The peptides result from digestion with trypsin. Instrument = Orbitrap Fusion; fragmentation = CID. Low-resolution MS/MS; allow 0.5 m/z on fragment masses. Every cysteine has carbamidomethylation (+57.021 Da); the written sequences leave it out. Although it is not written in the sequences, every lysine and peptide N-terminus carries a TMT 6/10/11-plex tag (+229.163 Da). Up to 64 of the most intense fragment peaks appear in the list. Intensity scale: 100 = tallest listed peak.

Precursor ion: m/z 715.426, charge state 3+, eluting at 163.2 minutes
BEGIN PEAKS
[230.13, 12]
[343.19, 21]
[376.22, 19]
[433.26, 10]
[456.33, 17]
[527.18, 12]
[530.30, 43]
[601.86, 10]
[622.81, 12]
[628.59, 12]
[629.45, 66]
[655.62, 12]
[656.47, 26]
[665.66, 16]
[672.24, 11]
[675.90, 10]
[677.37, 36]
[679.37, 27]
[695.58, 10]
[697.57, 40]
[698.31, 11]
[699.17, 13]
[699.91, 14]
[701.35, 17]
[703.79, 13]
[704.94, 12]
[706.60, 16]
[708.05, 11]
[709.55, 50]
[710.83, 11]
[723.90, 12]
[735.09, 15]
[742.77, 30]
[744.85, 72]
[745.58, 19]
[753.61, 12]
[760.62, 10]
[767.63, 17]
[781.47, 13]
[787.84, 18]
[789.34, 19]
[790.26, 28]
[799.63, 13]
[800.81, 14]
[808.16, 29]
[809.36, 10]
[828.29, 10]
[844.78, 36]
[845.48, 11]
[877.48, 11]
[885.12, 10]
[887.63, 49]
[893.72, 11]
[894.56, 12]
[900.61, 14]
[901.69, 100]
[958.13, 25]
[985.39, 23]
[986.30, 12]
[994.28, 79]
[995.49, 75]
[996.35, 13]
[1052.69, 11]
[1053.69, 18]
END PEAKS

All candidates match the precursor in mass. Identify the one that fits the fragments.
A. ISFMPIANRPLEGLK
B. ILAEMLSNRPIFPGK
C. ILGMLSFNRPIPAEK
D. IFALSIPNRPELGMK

Answer: B

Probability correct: 0.99
Annotated peaks: b1 at 343.19 | y1 at 376.22 | y2 at 433.26 | b2 at 456.33 | y3 at 530.30 | y9^2 at 622.81 | b9^2 at 629.45 | b4 at 656.47 | y4 at 677.37 | y10^2 at 679.37 | parent-H2O^3 at 709.55 | y11^2 at 744.85 | b12^2 at 808.16 | y13^2 at 844.78 | b14^2 at 885.12 | y6 at 887.63 | y14^2 at 901.69